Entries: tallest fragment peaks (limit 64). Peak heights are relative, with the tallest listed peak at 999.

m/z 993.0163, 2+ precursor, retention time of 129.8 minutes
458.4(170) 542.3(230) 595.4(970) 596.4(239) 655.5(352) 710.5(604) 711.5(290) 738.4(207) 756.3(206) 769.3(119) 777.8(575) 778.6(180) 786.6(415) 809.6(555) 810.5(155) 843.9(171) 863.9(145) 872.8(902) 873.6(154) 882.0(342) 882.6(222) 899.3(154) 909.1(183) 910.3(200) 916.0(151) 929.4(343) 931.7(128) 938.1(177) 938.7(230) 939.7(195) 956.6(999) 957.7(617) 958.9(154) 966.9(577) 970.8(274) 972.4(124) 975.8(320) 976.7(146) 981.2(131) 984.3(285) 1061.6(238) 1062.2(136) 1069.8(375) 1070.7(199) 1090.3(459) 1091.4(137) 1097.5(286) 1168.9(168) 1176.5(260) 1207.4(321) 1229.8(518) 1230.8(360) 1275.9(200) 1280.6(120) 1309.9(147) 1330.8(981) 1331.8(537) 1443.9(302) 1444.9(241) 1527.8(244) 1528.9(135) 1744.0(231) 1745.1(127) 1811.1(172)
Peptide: [Carbamidomethyl]-AIGDQLTC[Carbamidomethyl]IFVDHGLLR
Probability: 65%
Ion assignments: 458.4 [y4+], 542.3 [b5+], 595.4 [y5+], 596.4 [y5+ iso1], 655.5 [b6+], 710.5 [y6+], 711.5 [y6+ iso1], 738.4 [b7-H2O+], 786.6 [y13++], 809.6 [y7+], 810.5 [y7+ iso1], 872.8 [y15++], 929.4 [y16++], 938.7 [y8-H2O+], 956.6 [y8+], 957.7 [y8+ iso1], 984.3 [prec-H2O++], 1069.8 [y9+], 1070.7 [y9+ iso1], 1176.5 [b10+], 1229.8 [y10+], 1230.8 [y10+ iso1], 1275.9 [b11+], 1330.8 [y11+], 1331.8 [y11+ iso1], 1443.9 [y12+], 1444.9 [y12+ iso1], 1527.8 [b13+], 1528.9 [b13+ iso1], 1744.0 [y15+], 1745.1 [y15+ iso1], 1811.1 [b16+]

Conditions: The sample material stems from Staphylococcus aureus subsp. aureus str. Newman. Experimental condition: strain: Newman; material: cells; medium: chemically defined medium without methionine; treatment: methionine addition after methionine deprivation; dose: 10 mM methionine; time: 240 min after methionine addition; method: Orbitrap Elite, label-free. The proteins had been digested by trypsin. Peptide fragmentation: CID. MS2 resolution: low (0.5 m/z tolerance).